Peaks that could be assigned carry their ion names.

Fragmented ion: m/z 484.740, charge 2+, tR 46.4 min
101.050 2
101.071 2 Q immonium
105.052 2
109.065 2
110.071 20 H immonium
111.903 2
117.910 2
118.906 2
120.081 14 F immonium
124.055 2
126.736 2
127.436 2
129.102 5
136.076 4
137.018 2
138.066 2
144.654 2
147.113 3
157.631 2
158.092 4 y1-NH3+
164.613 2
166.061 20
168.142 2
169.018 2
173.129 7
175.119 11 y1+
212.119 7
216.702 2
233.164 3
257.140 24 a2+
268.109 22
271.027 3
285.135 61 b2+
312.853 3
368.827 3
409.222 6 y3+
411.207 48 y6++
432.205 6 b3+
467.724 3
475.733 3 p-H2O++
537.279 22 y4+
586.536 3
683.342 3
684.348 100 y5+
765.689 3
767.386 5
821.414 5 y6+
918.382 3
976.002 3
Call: FHFQSFR (65%) / FHQFSFR (10%) / anything else (25%)
The peaks leave doubt about the order of one residue pair.

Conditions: Proteins were cut into peptides with trypsin. The spectra were recorded on Orbitrap Fusion Lumos.